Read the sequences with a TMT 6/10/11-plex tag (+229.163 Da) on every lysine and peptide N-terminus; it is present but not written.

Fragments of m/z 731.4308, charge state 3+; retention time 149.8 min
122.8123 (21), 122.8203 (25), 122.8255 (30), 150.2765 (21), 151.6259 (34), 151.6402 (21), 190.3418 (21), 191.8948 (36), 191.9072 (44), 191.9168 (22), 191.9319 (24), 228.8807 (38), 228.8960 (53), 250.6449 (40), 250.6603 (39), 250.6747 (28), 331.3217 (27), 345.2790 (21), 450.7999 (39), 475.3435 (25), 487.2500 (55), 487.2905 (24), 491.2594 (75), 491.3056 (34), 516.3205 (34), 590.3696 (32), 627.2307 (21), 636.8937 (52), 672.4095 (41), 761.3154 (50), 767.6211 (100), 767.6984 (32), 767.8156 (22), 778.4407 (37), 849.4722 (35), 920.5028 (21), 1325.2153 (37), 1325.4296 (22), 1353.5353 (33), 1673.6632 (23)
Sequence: KAIEMLQAAGMDVK
Estimated confidence: very high, 99%
Calculated monoisotopic mass: 2191.2677 Da
Error: +1.3 ppm
Matched intensity: 23%
Bond coverage: 7 of 13
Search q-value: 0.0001
Protein match: Asparagine--tRNA ligase (asnS, A0A180CAK3)
Location: 284-297
Precursor neutral mass: 2191.271 Da
Order not shown by the fragments: K1-E4, L6-Q7, G10-M11, V13-K14
Ions assigned: 475.34 [y2] | 590.37 [y3] | 778.44 [y5] | 849.47 [y6] | 920.50 [y7] | 450.80 [b4(2+)] | 516.32 [b5(2+)] | 636.89 [b7(2+)] | 672.41 [b8(2+)]

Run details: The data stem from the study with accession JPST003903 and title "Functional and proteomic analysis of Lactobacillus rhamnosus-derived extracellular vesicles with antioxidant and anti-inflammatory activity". Source organism: Lacticaseibacillus rhamnosus. Sample details: strain: BS-Pro-8 (KCTC 15876BP); material: bacterial vesicles (extracellular vesicles and cell-derived vesicles, pooled); method: TMT 6-plex, nano-LC C18, Orbitrap Exploris 480; tmt channels: extracellular vesicles and cell-derived vesicles. Digest: trypsin. Precursor fragmentation: HCD.